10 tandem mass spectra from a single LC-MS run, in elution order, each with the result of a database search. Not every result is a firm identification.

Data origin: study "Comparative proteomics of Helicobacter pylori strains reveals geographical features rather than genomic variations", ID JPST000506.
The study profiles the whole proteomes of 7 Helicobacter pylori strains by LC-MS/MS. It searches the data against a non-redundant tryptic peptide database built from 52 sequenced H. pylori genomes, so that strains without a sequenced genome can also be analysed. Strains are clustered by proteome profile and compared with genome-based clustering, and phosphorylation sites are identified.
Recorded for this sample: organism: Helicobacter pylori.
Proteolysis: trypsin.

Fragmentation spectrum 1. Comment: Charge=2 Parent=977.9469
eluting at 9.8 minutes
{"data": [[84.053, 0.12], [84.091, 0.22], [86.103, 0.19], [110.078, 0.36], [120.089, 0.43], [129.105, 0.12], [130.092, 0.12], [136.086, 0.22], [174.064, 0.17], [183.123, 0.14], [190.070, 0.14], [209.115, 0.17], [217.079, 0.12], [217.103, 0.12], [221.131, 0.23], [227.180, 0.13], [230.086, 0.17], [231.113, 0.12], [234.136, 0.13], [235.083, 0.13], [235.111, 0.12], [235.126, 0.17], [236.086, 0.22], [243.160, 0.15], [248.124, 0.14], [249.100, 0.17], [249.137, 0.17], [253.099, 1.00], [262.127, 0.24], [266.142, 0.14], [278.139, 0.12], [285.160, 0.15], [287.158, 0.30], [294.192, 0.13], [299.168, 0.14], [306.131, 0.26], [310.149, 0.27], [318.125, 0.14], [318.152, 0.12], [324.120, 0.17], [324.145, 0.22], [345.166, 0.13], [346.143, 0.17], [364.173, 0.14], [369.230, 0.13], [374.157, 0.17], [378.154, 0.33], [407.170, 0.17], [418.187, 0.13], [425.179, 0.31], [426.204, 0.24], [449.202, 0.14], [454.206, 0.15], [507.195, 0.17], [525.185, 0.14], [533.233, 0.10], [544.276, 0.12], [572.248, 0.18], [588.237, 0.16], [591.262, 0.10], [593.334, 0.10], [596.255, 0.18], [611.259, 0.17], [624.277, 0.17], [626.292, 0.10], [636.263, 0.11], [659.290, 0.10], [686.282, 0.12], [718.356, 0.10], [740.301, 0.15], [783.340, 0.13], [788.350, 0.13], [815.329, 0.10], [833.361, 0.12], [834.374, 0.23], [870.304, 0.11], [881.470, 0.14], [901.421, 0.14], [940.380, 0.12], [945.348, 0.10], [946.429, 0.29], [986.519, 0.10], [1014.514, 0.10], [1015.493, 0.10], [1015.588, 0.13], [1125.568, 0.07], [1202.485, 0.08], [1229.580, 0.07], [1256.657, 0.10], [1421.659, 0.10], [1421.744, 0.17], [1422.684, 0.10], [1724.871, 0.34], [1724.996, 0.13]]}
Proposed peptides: not identified

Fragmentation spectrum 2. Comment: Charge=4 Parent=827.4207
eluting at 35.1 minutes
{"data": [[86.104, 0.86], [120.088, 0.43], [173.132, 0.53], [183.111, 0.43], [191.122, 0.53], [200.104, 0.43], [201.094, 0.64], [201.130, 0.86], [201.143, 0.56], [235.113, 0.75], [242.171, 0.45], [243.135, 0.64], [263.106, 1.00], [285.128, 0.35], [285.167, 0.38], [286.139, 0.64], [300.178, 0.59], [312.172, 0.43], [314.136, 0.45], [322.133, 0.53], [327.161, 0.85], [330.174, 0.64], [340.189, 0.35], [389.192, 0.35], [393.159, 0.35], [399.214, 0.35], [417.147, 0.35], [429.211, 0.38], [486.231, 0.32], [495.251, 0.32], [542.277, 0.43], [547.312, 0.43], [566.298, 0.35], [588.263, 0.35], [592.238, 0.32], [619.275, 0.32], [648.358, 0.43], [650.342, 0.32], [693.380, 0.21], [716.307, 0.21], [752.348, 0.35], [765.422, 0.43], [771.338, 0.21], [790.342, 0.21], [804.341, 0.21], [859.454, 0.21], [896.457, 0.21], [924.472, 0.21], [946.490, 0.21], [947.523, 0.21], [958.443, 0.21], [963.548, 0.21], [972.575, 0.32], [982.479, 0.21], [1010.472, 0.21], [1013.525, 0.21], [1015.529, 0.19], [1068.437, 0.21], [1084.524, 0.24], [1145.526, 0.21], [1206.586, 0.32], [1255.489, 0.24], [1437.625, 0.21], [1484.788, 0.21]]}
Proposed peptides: no confident match

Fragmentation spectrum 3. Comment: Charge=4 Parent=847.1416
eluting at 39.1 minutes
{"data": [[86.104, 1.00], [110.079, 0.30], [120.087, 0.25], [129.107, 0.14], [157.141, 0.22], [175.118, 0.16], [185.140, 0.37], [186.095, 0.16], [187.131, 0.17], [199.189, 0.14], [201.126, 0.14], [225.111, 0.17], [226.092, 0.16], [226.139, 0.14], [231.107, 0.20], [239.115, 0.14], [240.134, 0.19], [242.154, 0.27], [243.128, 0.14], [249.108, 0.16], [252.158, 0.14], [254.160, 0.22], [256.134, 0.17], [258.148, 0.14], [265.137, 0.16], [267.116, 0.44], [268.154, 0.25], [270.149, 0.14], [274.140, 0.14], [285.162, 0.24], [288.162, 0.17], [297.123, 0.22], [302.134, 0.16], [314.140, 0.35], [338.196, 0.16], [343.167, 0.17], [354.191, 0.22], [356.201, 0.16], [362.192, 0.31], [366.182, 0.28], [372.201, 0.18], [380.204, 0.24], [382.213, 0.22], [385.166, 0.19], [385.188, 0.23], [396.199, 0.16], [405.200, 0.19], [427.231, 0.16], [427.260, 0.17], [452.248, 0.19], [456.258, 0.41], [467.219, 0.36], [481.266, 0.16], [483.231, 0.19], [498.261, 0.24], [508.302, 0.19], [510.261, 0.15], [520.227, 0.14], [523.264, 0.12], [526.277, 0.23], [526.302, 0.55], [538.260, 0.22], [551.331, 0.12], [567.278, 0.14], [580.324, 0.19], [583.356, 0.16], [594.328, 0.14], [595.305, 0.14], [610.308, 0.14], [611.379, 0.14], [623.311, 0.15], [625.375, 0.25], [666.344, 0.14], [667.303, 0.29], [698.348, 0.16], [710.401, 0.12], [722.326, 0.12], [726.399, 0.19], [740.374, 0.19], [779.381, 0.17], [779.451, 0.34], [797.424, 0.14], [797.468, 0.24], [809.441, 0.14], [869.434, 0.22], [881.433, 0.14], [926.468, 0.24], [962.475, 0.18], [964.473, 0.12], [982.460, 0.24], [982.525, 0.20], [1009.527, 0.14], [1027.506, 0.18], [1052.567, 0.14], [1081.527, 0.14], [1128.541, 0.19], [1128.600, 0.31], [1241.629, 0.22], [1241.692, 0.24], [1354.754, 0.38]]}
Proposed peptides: no confident match

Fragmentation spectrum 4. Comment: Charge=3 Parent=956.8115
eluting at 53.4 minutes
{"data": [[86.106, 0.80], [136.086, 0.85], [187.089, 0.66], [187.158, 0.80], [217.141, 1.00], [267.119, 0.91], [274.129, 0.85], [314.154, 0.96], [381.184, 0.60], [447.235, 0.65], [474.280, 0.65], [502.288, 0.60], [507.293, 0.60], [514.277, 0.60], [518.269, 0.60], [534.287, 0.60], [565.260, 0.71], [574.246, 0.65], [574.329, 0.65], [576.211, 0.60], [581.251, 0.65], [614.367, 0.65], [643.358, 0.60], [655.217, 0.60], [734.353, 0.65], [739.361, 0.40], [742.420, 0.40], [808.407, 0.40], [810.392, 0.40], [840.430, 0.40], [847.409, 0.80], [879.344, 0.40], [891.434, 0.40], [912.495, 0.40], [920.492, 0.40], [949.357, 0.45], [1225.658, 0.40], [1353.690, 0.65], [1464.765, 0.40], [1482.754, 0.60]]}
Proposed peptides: no confident match

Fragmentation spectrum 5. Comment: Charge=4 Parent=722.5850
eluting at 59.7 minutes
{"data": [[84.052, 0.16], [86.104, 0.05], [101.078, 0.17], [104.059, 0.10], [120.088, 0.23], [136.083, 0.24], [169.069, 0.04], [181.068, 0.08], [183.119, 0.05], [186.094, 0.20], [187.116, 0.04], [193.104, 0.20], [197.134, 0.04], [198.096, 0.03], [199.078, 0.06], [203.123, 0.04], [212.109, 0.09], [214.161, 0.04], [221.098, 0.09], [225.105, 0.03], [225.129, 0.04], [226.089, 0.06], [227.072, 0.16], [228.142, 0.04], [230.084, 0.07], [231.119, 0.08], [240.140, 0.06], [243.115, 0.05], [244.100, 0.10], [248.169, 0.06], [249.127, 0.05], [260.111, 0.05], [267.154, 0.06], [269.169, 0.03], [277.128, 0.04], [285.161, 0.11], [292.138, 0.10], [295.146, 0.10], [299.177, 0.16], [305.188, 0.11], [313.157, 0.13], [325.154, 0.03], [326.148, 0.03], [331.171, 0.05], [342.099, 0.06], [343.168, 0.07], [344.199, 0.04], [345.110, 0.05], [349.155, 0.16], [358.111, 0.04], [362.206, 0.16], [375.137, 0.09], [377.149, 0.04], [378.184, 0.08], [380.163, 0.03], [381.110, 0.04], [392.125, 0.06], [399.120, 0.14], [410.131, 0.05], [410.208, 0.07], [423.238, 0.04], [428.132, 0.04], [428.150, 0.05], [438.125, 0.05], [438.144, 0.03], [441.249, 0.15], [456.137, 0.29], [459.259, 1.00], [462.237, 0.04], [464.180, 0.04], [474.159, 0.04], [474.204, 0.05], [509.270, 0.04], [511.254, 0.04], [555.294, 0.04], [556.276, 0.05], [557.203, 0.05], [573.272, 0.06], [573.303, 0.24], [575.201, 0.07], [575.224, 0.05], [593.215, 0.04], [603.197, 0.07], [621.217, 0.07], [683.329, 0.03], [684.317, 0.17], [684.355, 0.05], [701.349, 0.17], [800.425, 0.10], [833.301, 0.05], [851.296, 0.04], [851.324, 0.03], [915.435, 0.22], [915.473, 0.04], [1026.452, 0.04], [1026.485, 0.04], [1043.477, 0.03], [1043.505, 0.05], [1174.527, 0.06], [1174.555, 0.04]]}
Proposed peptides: no confident match

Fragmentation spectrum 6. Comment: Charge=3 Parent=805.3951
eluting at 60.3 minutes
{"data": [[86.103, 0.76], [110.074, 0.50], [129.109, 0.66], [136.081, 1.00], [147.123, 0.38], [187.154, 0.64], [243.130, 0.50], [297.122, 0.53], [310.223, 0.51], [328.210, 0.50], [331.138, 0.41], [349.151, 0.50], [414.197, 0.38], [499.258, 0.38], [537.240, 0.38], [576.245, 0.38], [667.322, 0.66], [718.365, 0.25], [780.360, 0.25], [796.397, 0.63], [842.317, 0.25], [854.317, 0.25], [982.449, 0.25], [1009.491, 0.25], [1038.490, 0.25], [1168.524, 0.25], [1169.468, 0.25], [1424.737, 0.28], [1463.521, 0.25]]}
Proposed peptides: not identified

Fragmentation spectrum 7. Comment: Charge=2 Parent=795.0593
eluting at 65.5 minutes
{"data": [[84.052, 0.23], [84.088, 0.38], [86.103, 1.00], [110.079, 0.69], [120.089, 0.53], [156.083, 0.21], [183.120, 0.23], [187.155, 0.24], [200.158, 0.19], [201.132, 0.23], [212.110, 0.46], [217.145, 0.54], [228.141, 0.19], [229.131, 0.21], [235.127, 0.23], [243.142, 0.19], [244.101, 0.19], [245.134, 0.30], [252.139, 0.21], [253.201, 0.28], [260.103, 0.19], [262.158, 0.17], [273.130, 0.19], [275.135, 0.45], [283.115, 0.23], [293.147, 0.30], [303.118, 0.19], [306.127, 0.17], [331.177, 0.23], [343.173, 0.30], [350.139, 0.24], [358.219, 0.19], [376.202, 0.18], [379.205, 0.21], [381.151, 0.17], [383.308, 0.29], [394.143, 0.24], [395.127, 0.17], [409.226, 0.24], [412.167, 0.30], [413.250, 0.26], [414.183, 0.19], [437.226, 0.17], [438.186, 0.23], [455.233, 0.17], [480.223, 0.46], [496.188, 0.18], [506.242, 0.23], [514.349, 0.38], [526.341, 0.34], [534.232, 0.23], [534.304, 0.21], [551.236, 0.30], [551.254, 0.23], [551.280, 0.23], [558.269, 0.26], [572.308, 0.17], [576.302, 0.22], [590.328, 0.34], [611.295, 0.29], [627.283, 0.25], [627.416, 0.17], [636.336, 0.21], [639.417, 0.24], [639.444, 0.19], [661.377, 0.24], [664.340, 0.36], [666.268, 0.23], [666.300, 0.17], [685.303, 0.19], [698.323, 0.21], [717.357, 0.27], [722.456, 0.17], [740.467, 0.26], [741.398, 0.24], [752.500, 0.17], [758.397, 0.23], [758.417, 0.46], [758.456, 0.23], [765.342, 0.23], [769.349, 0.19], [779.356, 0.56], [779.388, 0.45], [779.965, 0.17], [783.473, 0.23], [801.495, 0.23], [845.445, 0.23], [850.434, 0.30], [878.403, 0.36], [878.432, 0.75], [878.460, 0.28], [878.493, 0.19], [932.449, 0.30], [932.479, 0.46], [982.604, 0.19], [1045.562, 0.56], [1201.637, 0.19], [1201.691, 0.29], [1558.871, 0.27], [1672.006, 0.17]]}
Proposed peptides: unassigned

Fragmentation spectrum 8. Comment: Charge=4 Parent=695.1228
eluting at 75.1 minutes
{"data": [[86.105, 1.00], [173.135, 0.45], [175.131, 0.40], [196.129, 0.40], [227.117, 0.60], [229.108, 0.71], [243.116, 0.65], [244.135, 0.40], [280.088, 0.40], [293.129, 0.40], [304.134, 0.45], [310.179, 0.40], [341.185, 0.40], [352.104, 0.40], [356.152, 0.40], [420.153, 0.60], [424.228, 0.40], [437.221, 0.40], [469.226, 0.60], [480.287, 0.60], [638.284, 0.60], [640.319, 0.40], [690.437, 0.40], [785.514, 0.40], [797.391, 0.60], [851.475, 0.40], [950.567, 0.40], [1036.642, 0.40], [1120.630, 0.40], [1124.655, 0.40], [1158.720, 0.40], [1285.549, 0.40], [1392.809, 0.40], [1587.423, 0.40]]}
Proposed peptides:
1. LPGSSPEEMENNIVRPLELELLGLK | about even, 60%
Peak assignments:
- y7, 785.51
- y10, 1124.66
- y12 2+, 690.44
- b8, 797.39
- b12, 1285.55
- b5-H2O, 424.23

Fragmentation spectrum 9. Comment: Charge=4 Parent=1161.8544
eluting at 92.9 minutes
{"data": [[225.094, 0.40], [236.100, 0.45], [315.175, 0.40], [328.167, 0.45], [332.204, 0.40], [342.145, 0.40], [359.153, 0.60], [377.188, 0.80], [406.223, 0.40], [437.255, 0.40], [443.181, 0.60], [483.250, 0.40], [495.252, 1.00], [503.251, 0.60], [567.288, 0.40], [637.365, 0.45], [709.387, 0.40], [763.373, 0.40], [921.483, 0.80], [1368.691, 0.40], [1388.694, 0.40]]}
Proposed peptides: no peptide assigned

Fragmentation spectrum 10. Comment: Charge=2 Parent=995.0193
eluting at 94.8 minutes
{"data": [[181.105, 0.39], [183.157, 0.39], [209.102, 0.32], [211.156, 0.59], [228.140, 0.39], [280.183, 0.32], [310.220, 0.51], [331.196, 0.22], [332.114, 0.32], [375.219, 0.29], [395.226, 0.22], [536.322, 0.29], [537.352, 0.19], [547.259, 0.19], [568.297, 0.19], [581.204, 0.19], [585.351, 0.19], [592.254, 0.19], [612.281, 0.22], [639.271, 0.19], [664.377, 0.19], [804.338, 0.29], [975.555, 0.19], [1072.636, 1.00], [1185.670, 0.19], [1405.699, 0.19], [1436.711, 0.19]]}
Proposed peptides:
1. EPVSEDFLPLVVQFLEK | highly likely, 90%
Intensity explained: 29%; Backbone bonds with an ion: 5 of 16; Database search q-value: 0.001
Peak assignments:
- y4, 536.32
- y5, 664.38
- y8, 975.56
- y9, 1072.64
- b7, 804.34
- b6-H2O, 639.27
- b13-NH3, 1436.71